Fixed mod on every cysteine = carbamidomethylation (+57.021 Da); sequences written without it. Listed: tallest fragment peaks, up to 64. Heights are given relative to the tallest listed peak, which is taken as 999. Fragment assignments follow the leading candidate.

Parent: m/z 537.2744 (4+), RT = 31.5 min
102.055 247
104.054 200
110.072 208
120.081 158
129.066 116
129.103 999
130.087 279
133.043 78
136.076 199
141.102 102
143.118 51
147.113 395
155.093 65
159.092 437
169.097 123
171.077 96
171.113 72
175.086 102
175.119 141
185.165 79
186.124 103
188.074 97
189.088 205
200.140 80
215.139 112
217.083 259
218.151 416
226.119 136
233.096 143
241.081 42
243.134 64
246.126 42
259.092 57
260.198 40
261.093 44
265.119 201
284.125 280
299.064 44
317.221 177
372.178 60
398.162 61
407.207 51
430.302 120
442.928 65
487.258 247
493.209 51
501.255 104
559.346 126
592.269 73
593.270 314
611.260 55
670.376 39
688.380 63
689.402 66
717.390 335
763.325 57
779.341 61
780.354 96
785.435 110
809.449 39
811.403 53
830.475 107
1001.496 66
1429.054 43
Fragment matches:
ion	m/z
y1-18	129.103
y2	218.151
y1	147.113
internal PAD	284.125
y1-17	130.087
b2	217.083
E immonium	102.055
a2	189.088
y3	317.221
y5	559.346
y4	430.302
b9^2+	501.255
y2-18	200.140
C(cam) immonium	133.043
b9	1001.496
y6	688.380
internal EEL	372.178
y6-18	670.376
Proposed peptides:
#1 TDGKKPTCIPADSSEELVAK (confidence 90%)
PTMs: only the fixed ones
Molecular formula: C90H152N24O34S
Monoisotopic mass: 2145.0623 Da
Precursor mass error: +2.9 ppm
Backbone bonds with an ion: 8 of 19
Measured neutral mass: 2145.068 Da

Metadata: Digestion: trypsin. Spectra from Q Exactive.